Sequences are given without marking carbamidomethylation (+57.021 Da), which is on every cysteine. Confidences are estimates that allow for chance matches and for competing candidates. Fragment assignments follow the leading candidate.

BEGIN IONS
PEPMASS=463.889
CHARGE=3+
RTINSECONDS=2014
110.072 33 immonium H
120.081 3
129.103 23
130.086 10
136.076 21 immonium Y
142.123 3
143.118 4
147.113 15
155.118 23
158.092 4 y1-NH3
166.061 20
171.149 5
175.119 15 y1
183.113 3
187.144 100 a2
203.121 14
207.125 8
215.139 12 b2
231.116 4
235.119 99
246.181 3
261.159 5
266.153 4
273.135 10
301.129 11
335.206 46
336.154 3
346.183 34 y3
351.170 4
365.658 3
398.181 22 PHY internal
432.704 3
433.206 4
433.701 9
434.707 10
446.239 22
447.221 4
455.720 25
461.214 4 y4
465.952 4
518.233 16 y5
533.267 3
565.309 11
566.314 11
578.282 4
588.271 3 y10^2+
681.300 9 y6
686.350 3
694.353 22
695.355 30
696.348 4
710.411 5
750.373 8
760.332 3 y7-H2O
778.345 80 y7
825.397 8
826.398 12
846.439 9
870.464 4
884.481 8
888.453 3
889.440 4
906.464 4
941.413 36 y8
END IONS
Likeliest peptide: TLPHYPYGDGNR
Conf.: 99%
Alternative assignments: nothing close
Molecular formula: C62H88N18O19
Explained intensity: 41%
Protein match: BAG family molecular chaperone regulator 4 (BAG4, O95429)
Protein positions: 216-227
Order not fixed by the main ion series: T1-L2, P3-H4, G10-N11

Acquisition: The sample is from Homo sapiens. Peptides were fragmented with HCD.